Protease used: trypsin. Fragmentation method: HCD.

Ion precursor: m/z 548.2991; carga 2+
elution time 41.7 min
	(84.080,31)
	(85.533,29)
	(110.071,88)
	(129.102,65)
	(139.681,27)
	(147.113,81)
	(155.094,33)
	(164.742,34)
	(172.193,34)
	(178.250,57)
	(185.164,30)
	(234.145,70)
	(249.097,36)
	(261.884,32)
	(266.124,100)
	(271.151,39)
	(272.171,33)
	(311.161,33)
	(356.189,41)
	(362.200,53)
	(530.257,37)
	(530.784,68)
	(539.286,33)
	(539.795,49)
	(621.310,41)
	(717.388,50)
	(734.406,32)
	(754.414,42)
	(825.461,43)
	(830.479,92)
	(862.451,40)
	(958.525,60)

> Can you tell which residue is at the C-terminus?
Lysine [K].

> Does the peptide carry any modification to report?
No modifications to list.

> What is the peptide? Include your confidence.
HQLNQIQSK
Confidence in the match: 0.99

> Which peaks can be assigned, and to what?
84.080	immonium K-NH3
110.071	immonium H
129.102	y(1)-H2O
147.113	y(1)
234.145	y(2)
249.097	b(2)-NH3
266.124	b(2)
311.161	b(5)++
356.189	int QLN
362.200	y(3)
621.310	b(5)
717.388	y(6)
830.479	y(7)
862.451	b(7)
958.525	y(8)

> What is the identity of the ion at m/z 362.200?
The ion y(3) accounts for m/z 362.200: the last 3 residues (QSK), charge 1+.